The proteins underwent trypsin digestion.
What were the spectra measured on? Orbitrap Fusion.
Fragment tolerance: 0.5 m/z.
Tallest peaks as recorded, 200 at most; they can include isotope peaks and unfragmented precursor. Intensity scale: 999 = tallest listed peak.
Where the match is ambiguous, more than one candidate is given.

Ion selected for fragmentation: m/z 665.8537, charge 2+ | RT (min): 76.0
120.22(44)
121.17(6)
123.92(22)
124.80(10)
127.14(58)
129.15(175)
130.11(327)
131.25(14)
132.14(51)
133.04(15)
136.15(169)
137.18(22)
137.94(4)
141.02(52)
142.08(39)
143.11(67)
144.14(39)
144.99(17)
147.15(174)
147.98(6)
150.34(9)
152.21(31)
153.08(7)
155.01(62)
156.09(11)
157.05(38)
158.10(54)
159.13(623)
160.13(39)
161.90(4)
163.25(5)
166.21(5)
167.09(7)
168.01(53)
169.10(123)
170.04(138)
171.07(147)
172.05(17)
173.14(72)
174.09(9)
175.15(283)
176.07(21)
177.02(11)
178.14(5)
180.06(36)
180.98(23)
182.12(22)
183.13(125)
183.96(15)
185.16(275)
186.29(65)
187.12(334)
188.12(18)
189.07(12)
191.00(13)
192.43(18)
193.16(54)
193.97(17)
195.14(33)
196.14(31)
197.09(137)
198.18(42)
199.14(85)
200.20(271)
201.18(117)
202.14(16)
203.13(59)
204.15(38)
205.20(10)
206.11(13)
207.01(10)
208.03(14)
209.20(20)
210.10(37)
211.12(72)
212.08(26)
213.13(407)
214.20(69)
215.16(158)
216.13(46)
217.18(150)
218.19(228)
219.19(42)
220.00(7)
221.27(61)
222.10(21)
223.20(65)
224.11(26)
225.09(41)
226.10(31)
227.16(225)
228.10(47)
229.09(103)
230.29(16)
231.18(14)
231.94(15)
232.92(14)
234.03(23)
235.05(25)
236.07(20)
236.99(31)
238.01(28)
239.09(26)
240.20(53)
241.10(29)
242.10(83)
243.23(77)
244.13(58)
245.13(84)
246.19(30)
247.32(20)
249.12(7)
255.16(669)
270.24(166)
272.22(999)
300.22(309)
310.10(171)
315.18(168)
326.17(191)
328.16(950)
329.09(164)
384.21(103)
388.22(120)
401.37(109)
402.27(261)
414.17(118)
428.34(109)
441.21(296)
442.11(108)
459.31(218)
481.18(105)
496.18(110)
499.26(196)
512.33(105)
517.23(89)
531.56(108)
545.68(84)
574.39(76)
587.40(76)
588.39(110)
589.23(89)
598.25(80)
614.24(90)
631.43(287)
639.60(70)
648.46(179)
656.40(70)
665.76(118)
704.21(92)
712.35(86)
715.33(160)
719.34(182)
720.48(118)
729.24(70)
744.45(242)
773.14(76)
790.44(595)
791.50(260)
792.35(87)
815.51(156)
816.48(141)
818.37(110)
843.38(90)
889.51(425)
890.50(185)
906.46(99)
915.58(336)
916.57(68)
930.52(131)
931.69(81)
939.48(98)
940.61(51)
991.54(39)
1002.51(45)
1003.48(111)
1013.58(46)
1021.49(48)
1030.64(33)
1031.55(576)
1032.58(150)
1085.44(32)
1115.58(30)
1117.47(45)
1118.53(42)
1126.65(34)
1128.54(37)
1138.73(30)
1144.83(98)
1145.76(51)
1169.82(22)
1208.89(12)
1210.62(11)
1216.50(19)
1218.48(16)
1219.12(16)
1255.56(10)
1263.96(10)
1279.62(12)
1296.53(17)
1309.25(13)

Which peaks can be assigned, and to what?
147.15	y1 +K
218.19	y2 +A
388.22	y4 +AV
459.31	y5 +A
574.39	y6 +D
631.43	y7 +G
744.45	y8 +L
815.51	y9 +A
930.52	y10 +D
1031.55	y11 +T
300.22	b2 +WL
401.37	b3 +T
587.40	b5 +DA
129.15	y1-H2O
130.11	y1-NH3
200.20	y2-H2O
441.21	y5-H2O
1013.58	y11-H2O
1126.65	y12-H2O
272.22	a2
442.11	y5-H2O isotope
931.69	y10 isotope
1032.58	y11 isotope

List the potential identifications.
* WLTDALGDAAVAK 99%

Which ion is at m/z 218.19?
The peak at m/z 218.19 belongs to y2, i.e. the last 2 residues (AK), charge 1+.